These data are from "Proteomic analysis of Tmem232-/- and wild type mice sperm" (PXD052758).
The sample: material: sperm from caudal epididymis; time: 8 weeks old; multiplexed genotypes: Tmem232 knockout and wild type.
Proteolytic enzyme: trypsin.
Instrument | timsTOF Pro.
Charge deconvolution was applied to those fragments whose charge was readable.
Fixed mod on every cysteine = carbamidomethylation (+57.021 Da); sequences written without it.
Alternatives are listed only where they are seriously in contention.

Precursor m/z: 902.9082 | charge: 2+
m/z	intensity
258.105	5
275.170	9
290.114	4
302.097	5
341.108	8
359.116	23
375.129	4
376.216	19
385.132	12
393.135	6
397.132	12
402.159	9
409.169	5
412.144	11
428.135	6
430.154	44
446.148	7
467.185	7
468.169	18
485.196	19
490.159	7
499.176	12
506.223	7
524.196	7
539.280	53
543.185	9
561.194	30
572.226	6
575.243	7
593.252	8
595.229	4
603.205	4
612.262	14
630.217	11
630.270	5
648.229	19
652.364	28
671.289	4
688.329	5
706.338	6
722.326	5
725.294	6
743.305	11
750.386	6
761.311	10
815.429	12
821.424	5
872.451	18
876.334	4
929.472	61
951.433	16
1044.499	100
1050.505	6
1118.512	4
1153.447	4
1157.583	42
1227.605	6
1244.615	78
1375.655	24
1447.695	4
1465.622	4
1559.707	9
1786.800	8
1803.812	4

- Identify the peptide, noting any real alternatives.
  GDADAMSLDGGYIYTAGK
Match confidence: 99%
Other contenders: -

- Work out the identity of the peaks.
  275.170 = y3; 290.114 = int AMS; 302.097 = int DAD; 341.108 = b4-H2O; 359.116 = b4; 376.216 = y4; 402.159 = a5; 412.144 = b5-H2O; 430.154 = b5; 539.280 = y5; 543.185 = b6-H2O; 561.194 = b6; 630.217 = b7-H2O; 648.229 = b7; 652.364 = y6; 688.329 = y13++; 743.305 = b8-H2O; 761.311 = b8; 815.429 = y7; 872.451 = y8; 876.334 = b9; 929.472 = y9; 1044.499 = y10; 1153.447 = b12; 1157.583 = y11; 1244.615 = y12; 1375.655 = y13

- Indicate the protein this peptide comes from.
  Lactotransferrin (Ltf, P08071), residues 405 to 422.

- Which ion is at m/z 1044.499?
  m/z 1044.499 = y10; the last 10 residues (DGGYIYTAGK), charge 1+.

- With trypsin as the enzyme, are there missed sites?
  Count: 0.